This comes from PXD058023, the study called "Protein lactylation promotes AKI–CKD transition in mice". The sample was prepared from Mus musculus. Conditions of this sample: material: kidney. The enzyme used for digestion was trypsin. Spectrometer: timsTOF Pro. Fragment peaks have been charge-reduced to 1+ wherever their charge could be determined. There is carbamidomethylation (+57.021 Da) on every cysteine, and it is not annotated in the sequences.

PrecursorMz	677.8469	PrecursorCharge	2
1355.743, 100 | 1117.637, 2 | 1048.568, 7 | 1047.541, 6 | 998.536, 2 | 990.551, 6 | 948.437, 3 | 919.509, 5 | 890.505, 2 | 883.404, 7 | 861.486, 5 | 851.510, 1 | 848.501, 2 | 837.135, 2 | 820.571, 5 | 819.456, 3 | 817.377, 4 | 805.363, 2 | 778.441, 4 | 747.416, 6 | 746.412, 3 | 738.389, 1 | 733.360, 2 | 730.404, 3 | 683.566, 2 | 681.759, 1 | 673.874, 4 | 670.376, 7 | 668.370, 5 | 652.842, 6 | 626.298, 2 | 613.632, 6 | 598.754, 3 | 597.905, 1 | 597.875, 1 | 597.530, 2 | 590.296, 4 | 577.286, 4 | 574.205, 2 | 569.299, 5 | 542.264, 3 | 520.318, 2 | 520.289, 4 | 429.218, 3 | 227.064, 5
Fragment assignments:
y3 +MK[hydroxyisobutyryl]R 520.289
y5 +LN 747.416
y7 +TA 919.509
y8 +A 990.551
y9 +G 1047.541
y5-NH3 730.404
b9-H2O 817.377
b10-H2O 948.437
Call: SGYGATALNMK[hydroxyisobutyryl]R (40%)
Precursor neutral mass: 1353.679 Da